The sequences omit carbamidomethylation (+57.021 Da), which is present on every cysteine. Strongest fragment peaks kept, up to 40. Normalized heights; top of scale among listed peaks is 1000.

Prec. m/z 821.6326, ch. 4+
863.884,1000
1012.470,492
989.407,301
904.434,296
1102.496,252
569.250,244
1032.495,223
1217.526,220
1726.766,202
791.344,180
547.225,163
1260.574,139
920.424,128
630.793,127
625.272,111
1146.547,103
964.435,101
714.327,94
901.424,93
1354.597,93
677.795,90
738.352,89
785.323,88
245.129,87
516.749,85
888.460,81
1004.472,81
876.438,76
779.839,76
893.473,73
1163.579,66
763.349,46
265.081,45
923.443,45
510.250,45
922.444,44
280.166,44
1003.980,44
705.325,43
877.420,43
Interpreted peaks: 569.250 = y4; 785.323 = y6; 989.407 = y8; 1102.496 = y9; 1217.526 = y10; 1354.597 = y11; 677.795 = y11 2+; 779.839 = y13 2+; 1726.766 = y15; 863.884 = y15 2+; 920.424 = y16 2+; 1012.470 = y18 2+; 738.352 = y26 4+; 547.225 = b5; 791.344 = b7; 904.434 = b8; 1032.495 = b9; 516.749 = b9 2+; 1146.547 = b10; 1260.574 = b11; 630.793 = b11 2+; 714.327 = b13-NH3 2+; 876.438 = a8; 245.129 = int PF; 625.272 = int PAGFHD
Match: DAM(+15.99)GRPFIQNNPSIPAGFHDLGFTDFSCR
Confidence: 0.99
Modifications: oxidation on M3
Monoisotopic mass: 3282.4975 Da
Intensity explained: 85%
Cleavages seen: 16 of 28
Protein match: Ras-responsive element-binding protein 1 (RREB1, Q92766)
Position in protein: 264-292
Measured neutral mass: 3282.501 Da

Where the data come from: The specimen is from Homo sapiens. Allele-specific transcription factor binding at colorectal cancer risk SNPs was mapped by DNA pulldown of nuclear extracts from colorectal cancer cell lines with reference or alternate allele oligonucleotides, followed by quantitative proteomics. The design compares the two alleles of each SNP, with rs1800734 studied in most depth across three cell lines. Sample details: strain: LoVo. The protease used was trypsin. Note that fragmentation was by HCD.